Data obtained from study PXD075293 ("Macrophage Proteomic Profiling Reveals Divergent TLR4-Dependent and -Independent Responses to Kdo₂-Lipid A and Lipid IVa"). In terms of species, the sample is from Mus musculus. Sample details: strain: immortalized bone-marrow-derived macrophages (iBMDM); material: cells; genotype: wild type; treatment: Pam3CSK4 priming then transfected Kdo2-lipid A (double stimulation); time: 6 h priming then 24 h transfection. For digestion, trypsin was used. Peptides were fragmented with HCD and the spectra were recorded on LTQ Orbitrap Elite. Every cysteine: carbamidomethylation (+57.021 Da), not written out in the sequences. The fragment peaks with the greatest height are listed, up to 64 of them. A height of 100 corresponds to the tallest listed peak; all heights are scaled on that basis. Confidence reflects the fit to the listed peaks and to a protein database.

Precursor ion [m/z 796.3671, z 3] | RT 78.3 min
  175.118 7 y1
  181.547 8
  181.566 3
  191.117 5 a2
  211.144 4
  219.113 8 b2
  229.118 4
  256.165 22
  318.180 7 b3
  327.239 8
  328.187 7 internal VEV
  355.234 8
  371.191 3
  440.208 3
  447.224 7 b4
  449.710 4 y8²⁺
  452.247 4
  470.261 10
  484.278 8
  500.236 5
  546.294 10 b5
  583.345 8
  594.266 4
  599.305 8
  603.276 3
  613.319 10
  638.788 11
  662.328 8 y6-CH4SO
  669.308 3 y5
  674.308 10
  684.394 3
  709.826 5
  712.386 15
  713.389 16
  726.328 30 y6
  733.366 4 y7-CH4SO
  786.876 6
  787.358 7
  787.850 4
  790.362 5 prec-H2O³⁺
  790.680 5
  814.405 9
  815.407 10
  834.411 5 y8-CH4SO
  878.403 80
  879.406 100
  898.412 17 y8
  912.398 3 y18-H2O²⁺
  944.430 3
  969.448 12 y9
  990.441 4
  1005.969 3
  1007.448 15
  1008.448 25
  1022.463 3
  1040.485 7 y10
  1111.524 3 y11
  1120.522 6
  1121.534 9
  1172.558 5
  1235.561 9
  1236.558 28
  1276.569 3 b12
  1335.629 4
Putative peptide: AFVEVNEEGTEAAAATAGM[Oxidation]M[Oxidation]TVR (99%)
Modified residues: oxidation on M19 and oxidation on M20
Molecular formula: C98H159N27O38S2
Calculated mass: 2386.0781 Da
Precursor mass error: +0.6 ppm
Bonds covered: 11 of 22
Observed mass: 2386.079 Da
Probably co-isolated: AALVDLEPGTM[Oxidation]DSVR, 2+, precursor 795.40. Ions: b3 256.17, b4 355.23, b5 470.26, b6 583.35, b7 712.39, y8 878.40, y9 1007.45, y11 1235.56